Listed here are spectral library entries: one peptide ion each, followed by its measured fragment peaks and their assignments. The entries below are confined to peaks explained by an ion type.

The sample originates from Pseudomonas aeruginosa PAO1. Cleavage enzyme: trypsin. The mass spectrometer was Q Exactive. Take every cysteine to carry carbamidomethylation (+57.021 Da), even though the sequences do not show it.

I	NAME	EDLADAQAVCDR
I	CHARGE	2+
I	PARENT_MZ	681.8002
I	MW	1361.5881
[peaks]
#1 934.405 1000 (y8+)
#2 245.077 909 (b2+)
#3 819.382 871 (y7+)
#4 175.119 511 (y1+)
#5 620.283 471 (y5+)
#6 1005.445 445 (y9+)
#7 748.344 442 (y6+)
#8 340.150 388 (b3-H2O+)
#9 549.245 366 (y4+)
#10 450.177 292 (y3+)
#11 358.163 164 (b3+)
#12 227.066 155 (b2-H2O+)
#13 433.149 138 (y3-NH3+)
#14 217.083 127 (a2+)
#15 731.320 118 (y6-NH3+)
#16 185.129 92 (LA internal)
#17 315.131 86 (DAQ internal)
#18 187.072 84 (AD internal)
Match probability: 99%

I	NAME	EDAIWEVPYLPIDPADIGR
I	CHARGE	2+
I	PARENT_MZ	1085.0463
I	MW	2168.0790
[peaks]
#1 628.340 1000 (y6+)
#2 1326.702 877 (y12+)
#3 953.503 321 (y9+)
#4 345.224 308 (y3+)
#5 744.316 111 (b6+)
#6 415.198 90 (WEV internal)
#7 159.092 82 (immonium W)
#8 1426.786 79 (y13+ iso1)
#9 1425.773 78 (y13+)
#10 597.269 66 (b5-H2O+)
#11 843.393 66 (b7+)
#12 615.276 54 (b5+)
#13 175.119 51 (y1+)
#14 411.187 51 (b4-H2O+)
#15 1740.897 51 (y15+)
#16 1066.580 47 (y10+)
#17 261.124 47 (PY internal)
#18 245.077 46 (b2+)
#19 232.140 44 (y2+)
#20 298.103 43 (b3-H2O+)
#21 716.325 27 (a6+)
#22 374.206 26 (PYL internal)
#23 300.155 25 (DAI internal)
#24 486.236 24 (DAIW internal)
#25 726.312 24 (b6-H2O+)
#26 815.392 20 (a7+)
#27 1554.816 20 (y14+)
#28 233.128 20 (PY-CO internal)
#29 587.284 18 (a5+)
#30 460.251 17 (y4+)
#31 743.360 17 (y7+)
#32 611.313 17 (y6-NH3+)
#33 284.123 14 (DPA internal)
Match probability: 99%

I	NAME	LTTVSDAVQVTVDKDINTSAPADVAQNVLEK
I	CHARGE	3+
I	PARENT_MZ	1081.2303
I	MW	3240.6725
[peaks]
#1 1183.627 1000 (y11+)
#2 298.175 319 (b3-H2O+)
#3 1254.657 268 (y12+)
#4 592.320 268 (y11++)
#5 801.444 231 (y7+)
#6 1015.540 169 (y9+)
#7 1556.785 164 (y15+)
#8 284.124 157 (PAD internal)
#9 1341.701 144 (y13+)
#10 197.128 117 (b2-H2O+)
#11 1442.728 109 (y14+)
#12 173.128 108 (TV-CO internal)
#13 397.245 106 (b4-H2O+)
#14 670.338 105 (b7-H2O+)
#15 1219.621 102 (y23-NH3++)
#16 1414.201 101 (y27++)
#17 769.398 100 (b8-H2O+)
#18 1115.582 98 (b11+)
#19 1114.570 97 (y21++)
#20 602.351 95 (y5+)
#21 389.240 93 (y3+)
#22 730.407 93 (y6+)
#23 1086.572 92 (y10+)
#24 215.139 87 (b2+)
#25 276.155 82 (y2+)
#26 383.193 52 (PADV internal)
#27 454.228 52 (PADVA internal)
#28 1166.601 52 (y11-NH3+)
#29 187.143 51 (a2+)
#30 1370.690 49 (y26++)
#31 1014.536 48 (b10+)
#32 316.186 43 (b3+)
#33 201.122 39 (TV internal)
#34 228.134 37 (VQ internal)
#35 373.171 37 (VSDA internal)
#36 915.465 34 (b9+)
#37 258.143 34 (y2-H2O+)
Match probability: 99%

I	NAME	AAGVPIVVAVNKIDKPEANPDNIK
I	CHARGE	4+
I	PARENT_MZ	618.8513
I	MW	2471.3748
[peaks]
#1 200.102 1000 (b3+)
#2 271.176 913 (a4+)
#3 310.211 543 (VPI internal)
#4 997.494 404 (y9+)
#5 982.544 349 (y18++)
#6 933.005 298 (y17++)
#7 586.318 296 (y5+)
#8 883.466 287 (y16++)
#9 725.403 285 (y20+++)
#10 299.171 265 (b4+)
#11 1240.605 214 (y11+)
#12 1125.582 164 (y10+)
#13 499.250 163 (y9++)
#14 374.238 142 (y3+)
#15 409.280 137 (VPIV internal)
#16 480.317 133 (PIVVA internal)
#17 1354.699 120 (y12+ iso1)
#18 1039.097 120 (y19++)
#19 270.180 119 (VVA internal)
#20 771.399 113 (y7+)
#21 1353.694 94 (y12+)
#22 700.366 59 (y6+)
#23 228.133 54 (AGV internal)
#24 327.129 48 (NPD internal)
Match probability: 99%